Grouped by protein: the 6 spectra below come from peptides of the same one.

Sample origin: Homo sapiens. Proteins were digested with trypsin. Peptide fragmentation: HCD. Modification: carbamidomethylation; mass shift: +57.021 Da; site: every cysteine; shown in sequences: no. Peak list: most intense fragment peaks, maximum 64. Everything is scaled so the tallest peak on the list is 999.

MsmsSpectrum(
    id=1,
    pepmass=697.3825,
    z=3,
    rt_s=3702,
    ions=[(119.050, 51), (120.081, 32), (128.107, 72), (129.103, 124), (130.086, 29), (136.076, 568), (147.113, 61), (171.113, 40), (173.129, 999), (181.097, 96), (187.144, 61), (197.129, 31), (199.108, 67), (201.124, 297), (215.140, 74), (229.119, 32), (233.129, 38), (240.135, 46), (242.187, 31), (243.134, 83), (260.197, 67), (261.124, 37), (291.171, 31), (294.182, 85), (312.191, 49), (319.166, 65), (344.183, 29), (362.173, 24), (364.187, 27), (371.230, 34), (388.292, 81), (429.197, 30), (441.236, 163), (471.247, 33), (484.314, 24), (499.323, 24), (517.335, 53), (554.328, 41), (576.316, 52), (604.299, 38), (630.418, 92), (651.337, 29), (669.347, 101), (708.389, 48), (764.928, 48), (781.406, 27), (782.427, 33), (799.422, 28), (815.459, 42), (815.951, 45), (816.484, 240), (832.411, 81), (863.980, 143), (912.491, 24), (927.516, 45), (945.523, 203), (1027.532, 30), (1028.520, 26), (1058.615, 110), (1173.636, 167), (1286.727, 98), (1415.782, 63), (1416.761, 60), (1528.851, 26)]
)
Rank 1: SIYPTLEIDIEGELQ(deam)KLK
Confidence: firm, 99%
Explained peaks: 129.103 is y1-H2O+, 130.086 is y1-NH3+, 136.076 is Imm-Y, 147.113 is y1+, 171.113 is internal PT-CO, 173.129 is a2+, 181.097 is internal PT-H2O, 187.144 is internal TL-CO, 197.129 is internal TL-H2O, 199.108 is internal PT, 201.124 is b2+, 215.140 is internal TL, 229.119 is internal ID, 233.129 is internal YP-CO, 242.187 is y2-H2O+, 243.134 is internal LE, 260.197 is y2+, 261.124 is internal YP, 294.182 is internal PTL-H2O, 312.191 is internal PTL, 344.183 is internal TLE, 362.173 is internal YPT, 364.187 is b3+, 371.230 is y6-H2O++, 388.292 is y3+, 429.197 is internal IEGE, 441.236 is internal PTLE, 471.247 is internal LEID, 484.314 is internal LQ(deam)KL, 499.323 is y4-H2O+, 517.335 is y4+, 630.418 is y5+, 669.347 is internal PTLEID, 708.389 is y12++, 764.928 is y13++, 815.459 is y14++, 816.484 is y7+, 863.980 is y15++, 927.516 is y8-H2O+, 945.523 is y8+, 1058.615 is y9+, 1173.636 is y10+, 1286.727 is y11+, 1415.782 is y12+, 1528.851 is y13+

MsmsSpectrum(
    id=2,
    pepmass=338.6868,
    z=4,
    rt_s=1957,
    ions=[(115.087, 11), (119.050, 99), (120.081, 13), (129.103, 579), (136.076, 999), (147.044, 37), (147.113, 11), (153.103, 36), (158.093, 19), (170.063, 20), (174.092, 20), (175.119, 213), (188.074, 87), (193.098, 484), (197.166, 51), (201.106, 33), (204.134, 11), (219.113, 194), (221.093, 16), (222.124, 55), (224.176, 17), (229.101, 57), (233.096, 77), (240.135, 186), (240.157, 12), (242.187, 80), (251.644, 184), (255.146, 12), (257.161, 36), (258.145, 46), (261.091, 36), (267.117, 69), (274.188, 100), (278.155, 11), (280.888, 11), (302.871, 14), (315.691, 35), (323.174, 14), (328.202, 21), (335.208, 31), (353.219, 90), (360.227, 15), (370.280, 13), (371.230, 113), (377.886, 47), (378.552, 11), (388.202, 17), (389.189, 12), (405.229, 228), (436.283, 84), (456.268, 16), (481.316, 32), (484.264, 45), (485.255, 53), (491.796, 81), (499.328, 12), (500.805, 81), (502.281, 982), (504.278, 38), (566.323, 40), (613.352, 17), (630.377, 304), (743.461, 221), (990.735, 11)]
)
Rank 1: GYMEKIKPMVR
Confidence: firm, 99%
Explained peaks: 136.076 is Imm-Y, 158.093 is y1-NH3+, 175.119 is y1+, 193.098 is a2+, 201.106 is internal PM-CO, 221.093 is b2+, 229.101 is internal PM, 233.096 is internal ME-CO, 240.135 is internal EK-H2O, 242.187 is internal KI, 251.644 is y4++, 257.161 is y2-NH3+, 258.145 is internal EK, 261.091 is internal ME, 274.188 is y2+, 315.691 is y5++, 353.219 is internal EKI-H2O, 370.280 is internal KIK, 371.230 is internal EKI, 377.886 is y9+++, 388.202 is y3-NH3+, 389.189 is internal MEK, 405.229 is y3+, 436.283 is y7++, 456.268 is internal KPMV, 485.255 is y4-NH3+, 491.796 is y8-H2O++, 499.328 is internal EKIK, 500.805 is y8++, 502.281 is y4+, 566.323 is y9++, 613.352 is y5-NH3+, 630.377 is y5+, 743.461 is y6+

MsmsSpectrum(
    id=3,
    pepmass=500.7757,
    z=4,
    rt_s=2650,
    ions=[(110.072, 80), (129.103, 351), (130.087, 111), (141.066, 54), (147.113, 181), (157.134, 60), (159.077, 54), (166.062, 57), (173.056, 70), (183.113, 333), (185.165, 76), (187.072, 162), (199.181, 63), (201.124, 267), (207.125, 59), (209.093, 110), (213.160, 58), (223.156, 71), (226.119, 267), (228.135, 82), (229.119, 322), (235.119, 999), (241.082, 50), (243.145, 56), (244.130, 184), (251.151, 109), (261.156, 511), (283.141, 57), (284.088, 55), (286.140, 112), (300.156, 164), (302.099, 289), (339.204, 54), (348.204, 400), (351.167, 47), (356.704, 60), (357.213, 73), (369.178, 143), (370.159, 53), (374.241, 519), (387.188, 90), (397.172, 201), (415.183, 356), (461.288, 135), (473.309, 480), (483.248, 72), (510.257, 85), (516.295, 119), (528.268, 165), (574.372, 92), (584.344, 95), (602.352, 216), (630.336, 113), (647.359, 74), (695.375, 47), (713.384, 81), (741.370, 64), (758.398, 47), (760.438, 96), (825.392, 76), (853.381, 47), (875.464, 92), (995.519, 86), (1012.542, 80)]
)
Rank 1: LDGEIIPHIPANQEVLNK
Confidence: firm, 99%
Explained peaks: 110.072 is Imm-H, 129.103 is y1-H2O+, 130.087 is y1-NH3+, 147.113 is y1+, 159.077 is internal GE-CO, 173.056 is internal DG, 185.165 is internal VL-CO, 187.072 is internal GE, 201.124 is a2+, 207.125 is internal PH-CO, 213.160 is internal VL, 223.156 is internal HI-CO, 228.135 is internal LN, 229.119 is b2+, 235.119 is internal PH, 243.145 is y2-H2O+, 244.130 is y2-NH3+, 251.151 is internal HI, 261.156 is y2+, 283.141 is internal PAN, 284.088 is internal DGE-H2O, 286.140 is b3+, 300.156 is internal GEI, 302.099 is internal DGE, 348.204 is internal IPH, 356.704 is y6-H2O++, 357.213 is y3-NH3+, 374.241 is y3+, 387.188 is a4+, 397.172 is b4-H2O+, 415.183 is b4+, 461.288 is internal IIPH, 473.309 is y4+, 510.257 is b5-H2O+, 516.295 is internal PHIPA, 528.268 is b5+, 584.344 is y5-H2O+, 602.352 is y5+, 630.336 is internal PHIPAN, 713.384 is y6-NH3+, 875.464 is b8+, 995.519 is y9-NH3+, 1012.542 is y9+

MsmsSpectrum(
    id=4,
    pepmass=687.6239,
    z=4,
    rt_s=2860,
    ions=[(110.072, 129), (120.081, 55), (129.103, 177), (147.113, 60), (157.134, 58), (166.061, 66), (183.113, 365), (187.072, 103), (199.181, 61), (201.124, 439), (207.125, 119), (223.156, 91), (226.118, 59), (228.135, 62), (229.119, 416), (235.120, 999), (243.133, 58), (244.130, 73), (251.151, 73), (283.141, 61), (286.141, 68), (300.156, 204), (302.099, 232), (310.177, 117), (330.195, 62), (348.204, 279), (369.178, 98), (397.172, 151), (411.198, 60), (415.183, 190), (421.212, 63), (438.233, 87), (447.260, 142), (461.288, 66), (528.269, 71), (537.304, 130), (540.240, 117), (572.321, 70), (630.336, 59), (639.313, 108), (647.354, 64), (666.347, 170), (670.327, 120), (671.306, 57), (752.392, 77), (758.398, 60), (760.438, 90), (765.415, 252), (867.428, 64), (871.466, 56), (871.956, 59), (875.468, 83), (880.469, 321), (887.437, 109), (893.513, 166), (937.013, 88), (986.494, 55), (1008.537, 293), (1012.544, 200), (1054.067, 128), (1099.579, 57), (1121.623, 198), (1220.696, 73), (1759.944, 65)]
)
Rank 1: LDGEIIPHIPANQEVLN(deam)KVEVQYK
Confidence: firm, 99%
Explained peaks: 110.072 is Imm-H, 129.103 is y1-H2O+, 147.113 is y1+, 187.072 is internal GE, 201.124 is a2+, 207.125 is internal PH-CO, 223.156 is internal HI-CO, 228.135 is internal VQ, 229.119 is b2+, 235.120 is internal PH, 243.133 is internal EI, 244.130 is internal N(deam)K, 251.151 is internal HI, 283.141 is internal PAN, 286.141 is b3+, 300.156 is internal GEI, 302.099 is internal DGE, 310.177 is y2+, 348.204 is internal IPH, 397.172 is b4-H2O+, 411.198 is internal PANQ, 415.183 is b4+, 421.212 is y3-NH3+, 438.233 is y3+, 447.260 is y7++, 461.288 is internal IIPH, 528.269 is b5+, 537.304 is y4+, 540.240 is internal PANQE, 630.336 is internal PHIPAN, 639.313 is internal PANQEV, 666.347 is y5+, 765.415 is y6+, 871.466 is y15-H2O++, 871.956 is y15-NH3++, 875.468 is b8+, 880.469 is y15++, 893.513 is y7+, 937.013 is y16++, 1008.537 is y8+, 1054.067 is y18++, 1121.623 is y9+, 1220.696 is y10+, 1759.944 is y15+

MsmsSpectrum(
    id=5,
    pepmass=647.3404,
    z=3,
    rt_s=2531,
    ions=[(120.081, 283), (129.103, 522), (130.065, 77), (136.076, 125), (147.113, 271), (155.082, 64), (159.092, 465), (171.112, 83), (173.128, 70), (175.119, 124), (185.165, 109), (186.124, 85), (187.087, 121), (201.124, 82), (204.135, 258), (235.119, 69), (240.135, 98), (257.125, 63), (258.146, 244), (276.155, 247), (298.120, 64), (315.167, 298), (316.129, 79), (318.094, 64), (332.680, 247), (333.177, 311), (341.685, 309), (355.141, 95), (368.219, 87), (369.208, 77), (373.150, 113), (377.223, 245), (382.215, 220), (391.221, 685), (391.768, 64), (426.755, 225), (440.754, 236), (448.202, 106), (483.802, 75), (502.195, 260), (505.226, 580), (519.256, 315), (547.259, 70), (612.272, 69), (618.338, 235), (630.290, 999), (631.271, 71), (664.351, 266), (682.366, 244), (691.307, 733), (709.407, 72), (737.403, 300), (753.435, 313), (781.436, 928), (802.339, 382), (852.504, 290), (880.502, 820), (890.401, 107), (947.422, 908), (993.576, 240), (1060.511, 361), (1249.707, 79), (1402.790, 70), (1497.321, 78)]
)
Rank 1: PGGNRVTVVLGAQWGDEGK
Confidence: firm, 99%
Explained peaks: 129.103 is y1-H2O+, 147.113 is y1+, 155.082 is b2+, 159.092 is Imm-W, 171.112 is internal LG, 173.128 is internal VT-CO, 186.124 is y2-H2O+, 201.124 is internal VT, 204.135 is y2+, 257.125 is internal GAQ, 315.167 is y3-H2O+, 332.680 is b7-H2O++, 333.177 is y3+, 341.685 is b7++, 382.215 is b8-H2O++, 391.221 is b8++, 440.754 is b9++, 448.202 is y4+, 505.226 is y5+, 664.351 is b7-H2O+, 682.366 is b7+, 691.307 is y6+, 753.435 is a8+, 781.436 is b8+, 802.339 is y7-NH3+, 852.504 is a9+, 880.502 is b9+, 890.401 is y8+, 947.422 is y9+, 993.576 is b10+, 1060.511 is y10+, 1249.707 is b13+

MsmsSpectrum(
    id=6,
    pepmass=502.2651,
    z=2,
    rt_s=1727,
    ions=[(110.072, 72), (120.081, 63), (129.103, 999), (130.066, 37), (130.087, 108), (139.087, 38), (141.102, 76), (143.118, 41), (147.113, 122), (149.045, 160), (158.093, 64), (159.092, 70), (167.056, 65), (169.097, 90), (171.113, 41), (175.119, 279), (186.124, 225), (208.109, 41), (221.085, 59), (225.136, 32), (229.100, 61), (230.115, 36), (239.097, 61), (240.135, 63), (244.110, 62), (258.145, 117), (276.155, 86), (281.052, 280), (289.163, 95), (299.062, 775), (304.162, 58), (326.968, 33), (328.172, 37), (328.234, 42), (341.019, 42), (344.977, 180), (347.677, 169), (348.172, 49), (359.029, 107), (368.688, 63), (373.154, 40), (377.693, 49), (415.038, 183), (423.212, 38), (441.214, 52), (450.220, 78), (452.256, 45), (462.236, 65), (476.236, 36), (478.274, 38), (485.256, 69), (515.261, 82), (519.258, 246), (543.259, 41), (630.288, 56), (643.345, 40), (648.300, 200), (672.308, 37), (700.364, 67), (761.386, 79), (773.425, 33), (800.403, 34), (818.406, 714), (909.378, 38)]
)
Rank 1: GKGLEGWEK
Confidence: firm, 99%
Explained peaks: 129.103 is y1-H2O+, 130.087 is y1-NH3+, 147.113 is y1+, 159.092 is Imm-W, 169.097 is b2-NH3+, 186.124 is b2+, 225.136 is b3-H2O+, 258.145 is y2-H2O+, 276.155 is y2+, 373.154 is internal EGW, 462.236 is y3+, 519.258 is y4+, 630.288 is y5-H2O+, 648.300 is y5+, 761.386 is y6+, 800.403 is y7-H2O+, 818.406 is y7+

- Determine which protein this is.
  Adenylosuccinate synthetase isozyme 2 (ADSS2, P30520).

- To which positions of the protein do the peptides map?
  PGGNRVTVVLGAQWGDEGK (25-43), GKGLEGWEK (117-125), SIYPTLEIDIEGELQKLK (204-221), GYMEKIKPMVR (222-232), LDGEIIPHIPANQEVLNK (380-397), LDGEIIPHIPANQEVLNKVEVQYK (380-403).

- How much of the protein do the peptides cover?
  81 of 456 residues; coverage 18%.